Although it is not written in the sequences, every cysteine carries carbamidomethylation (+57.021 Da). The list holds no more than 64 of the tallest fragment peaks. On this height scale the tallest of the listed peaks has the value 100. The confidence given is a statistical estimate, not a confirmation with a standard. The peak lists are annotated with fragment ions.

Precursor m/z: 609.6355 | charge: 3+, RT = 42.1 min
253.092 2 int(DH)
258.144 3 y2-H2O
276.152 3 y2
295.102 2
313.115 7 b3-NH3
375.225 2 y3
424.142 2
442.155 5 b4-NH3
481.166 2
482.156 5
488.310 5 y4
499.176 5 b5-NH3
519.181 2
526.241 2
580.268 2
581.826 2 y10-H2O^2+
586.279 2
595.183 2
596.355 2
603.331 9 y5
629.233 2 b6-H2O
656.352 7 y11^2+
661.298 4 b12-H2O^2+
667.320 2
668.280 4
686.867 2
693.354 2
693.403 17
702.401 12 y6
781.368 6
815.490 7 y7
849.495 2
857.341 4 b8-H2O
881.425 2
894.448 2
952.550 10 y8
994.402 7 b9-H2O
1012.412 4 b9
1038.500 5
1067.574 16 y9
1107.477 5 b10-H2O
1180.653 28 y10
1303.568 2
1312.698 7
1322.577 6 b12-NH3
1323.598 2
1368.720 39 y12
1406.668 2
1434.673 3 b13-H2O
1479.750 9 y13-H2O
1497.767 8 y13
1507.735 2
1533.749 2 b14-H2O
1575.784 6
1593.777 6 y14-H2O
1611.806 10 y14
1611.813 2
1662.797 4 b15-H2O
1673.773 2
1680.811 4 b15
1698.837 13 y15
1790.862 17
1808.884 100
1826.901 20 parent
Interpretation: QSNEGMIDHIVDLVEK
Confidence in the match: 0.99
Mods: none; Chemical formula: C77H127N21O28S; Calculated mass: 1825.8880 Da; Precursor mass error: -1.8 ppm; Source protein: 4-hydroxy-3-methylbut-2-en-1-yl diphosphate synthase (flavodoxin) (ispG, Q9A9W0); Position in protein: 347-362; Order not shown by the fragments: none

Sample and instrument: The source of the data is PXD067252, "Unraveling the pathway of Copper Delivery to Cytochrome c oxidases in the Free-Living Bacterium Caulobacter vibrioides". The origin of the sample is Caulobacter vibrioides NA1000. Enzyme used for proteolysis: trypsin. Data acquired on timsTOF Pro.